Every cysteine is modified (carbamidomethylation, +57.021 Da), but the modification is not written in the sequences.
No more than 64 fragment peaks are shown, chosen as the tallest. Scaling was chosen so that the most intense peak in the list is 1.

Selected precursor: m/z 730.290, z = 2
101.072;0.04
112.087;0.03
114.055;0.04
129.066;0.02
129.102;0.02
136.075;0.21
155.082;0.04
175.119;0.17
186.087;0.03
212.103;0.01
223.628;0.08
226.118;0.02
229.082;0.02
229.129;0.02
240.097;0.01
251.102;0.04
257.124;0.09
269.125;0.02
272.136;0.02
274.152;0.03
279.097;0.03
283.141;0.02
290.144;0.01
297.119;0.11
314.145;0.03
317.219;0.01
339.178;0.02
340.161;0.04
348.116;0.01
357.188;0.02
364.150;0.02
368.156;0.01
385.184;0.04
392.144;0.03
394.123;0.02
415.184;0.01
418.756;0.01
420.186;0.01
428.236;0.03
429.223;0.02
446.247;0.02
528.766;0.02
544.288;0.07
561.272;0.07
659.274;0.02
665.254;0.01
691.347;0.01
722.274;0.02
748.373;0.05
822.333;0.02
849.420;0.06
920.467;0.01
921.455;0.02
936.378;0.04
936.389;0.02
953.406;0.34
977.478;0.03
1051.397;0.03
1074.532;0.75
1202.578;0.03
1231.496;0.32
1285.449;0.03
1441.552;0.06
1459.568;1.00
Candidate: (ac)-ADYDNYDDRDR [very strong, 99%]
Elemental formula: C59H82N18O26
Theoretical neutral mass: 1458.5648 Da
Protein match: Eukaryotic translation initiation factor 4H (eif4h, A0A0R4IG09)
Position in protein: 2-12
Taxon: Danio rerio
Observed mass: 1458.565 Da
Order not shown by the fragments: Y6-D7
Fragment ions: prec = 1459.568 | y7 = 953.406 | y9 = 1231.496 | imm Y = 136.075 | y1 = 175.119 | y4 = 561.272 | b1 = 114.055 | y7-17 = 936.378 | b3 = 392.144 | imm R-17 = 112.087 | b10 = 1285.449 | y8-17 = 1051.397 | y3-18 = 428.236 | b2 = 229.082 | y2-18 = 272.136 | y5-17 = 659.274 | y3 = 446.247 | a3 = 364.150 | int(DYD) = 394.123 | y6-17 = 822.333 | y3-17 = 429.223 | y6^2+ = 420.186 | y2 = 290.144 | y10-17^2+ = 665.254

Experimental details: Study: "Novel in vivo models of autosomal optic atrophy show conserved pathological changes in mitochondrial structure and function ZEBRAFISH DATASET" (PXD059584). The sample under study is from Danio rerio. Sample conditions: material: larval heads. The protein sample was treated with trypsin for digestion. Run on Q Exactive. Fragment peaks have been charge-reduced to 1+ wherever their charge could be determined.